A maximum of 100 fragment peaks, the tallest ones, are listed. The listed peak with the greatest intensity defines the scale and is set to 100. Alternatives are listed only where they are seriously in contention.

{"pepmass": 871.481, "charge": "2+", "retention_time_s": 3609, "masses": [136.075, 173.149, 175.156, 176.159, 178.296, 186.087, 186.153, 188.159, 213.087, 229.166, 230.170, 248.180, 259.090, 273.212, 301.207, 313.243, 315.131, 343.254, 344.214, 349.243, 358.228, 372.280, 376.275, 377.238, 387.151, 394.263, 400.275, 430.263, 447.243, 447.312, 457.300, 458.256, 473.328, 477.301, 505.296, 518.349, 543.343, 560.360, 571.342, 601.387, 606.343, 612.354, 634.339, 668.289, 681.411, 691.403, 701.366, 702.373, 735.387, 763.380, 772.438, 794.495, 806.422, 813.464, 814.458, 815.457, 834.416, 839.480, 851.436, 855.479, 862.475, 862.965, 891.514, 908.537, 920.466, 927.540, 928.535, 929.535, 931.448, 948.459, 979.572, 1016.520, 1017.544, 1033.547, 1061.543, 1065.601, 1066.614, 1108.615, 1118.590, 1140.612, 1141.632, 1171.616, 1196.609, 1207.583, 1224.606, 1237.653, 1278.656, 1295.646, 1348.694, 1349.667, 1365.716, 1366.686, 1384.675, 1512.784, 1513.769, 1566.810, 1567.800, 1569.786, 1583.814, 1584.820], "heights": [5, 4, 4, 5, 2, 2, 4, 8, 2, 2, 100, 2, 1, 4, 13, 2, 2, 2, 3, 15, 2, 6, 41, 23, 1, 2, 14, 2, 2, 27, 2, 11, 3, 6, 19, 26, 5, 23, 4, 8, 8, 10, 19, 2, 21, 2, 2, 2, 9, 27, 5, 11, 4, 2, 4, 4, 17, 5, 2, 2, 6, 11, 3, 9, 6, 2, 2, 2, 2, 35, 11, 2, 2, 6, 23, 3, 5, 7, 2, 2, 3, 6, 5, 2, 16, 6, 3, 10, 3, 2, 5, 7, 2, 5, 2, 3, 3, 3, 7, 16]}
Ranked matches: {"(tmt)-FQEEANLYAAK(tmt)": "tentative, 60%", "(tmt)-FQEEANIYAAK(tmt)": "doubtful, 35%"}
The I/L forms fit the peaks equally well.
Ions assigned (first sequence):
mz,ion
230.170,tag ion
376.275,y1
948.459,b6
447.312,y2
763.380,b4
518.349,y3
377.238,b1
1061.543,b7
681.411,y4
634.339,b3
505.296,b2
834.416,b5
1224.606,b8
349.243,a1
862.965,precursor-17^2
979.572,y7
794.495,y5
1295.646,b9
735.387,a4
908.537,y6
606.343,a3
1366.686,b10
1108.615,y8
1033.547,a7
477.301,a2
1237.653,y9
862.475,precursor-18^2
920.466,a6
136.075,imm(Y)
1196.609,a8
1365.716,y10
806.422,a5
891.514,y6-17
1207.583,b8-17
186.087,internal AN
315.131,internal EAN
387.151,internal QEE
259.090,internal EE

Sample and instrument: Organisms in this study: Homo sapiens and Mus musculus. The proteins were cleaved with trypsin. MS2 fragmentation method: HCD.